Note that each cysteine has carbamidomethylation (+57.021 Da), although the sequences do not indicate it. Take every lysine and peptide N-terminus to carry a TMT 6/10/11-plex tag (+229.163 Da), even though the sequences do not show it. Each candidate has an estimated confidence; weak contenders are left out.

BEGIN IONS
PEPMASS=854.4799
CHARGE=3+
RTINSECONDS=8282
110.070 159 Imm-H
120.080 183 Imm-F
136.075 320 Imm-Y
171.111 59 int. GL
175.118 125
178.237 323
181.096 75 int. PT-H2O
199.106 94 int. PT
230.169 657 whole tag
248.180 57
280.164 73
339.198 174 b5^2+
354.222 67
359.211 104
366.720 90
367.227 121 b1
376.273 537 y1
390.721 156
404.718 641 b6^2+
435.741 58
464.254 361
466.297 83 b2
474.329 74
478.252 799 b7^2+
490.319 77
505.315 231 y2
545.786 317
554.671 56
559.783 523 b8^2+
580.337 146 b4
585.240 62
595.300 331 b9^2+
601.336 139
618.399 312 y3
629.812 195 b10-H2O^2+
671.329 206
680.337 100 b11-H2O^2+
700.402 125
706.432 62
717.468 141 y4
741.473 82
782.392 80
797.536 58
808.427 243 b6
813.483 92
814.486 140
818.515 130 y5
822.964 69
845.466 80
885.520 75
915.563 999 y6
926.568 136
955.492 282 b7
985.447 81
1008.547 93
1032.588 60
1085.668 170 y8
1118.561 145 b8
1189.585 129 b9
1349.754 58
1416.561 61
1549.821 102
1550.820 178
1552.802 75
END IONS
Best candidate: HVGGPMFYASTVGLPTVLEK (prob. 0.99)
Modifications: only the fixed ones
Elemental formula: C113[13C]8H191N25[15N]2O31S
Monoisotopic mass: 2560.4129 Da
Backbone bonds with an ion: 15 of 19
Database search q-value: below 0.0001
Organism: Felis catus
Order not shown by the fragments: S10-V12, G13-L14

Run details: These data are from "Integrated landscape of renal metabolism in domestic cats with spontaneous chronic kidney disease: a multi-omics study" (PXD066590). The sample was sourced from Felis catus. Sample conditions: material: kidney cortex. Protease for the digest: trypsin. The experiment used Orbitrap Fusion Lumos as its mass spectrometer.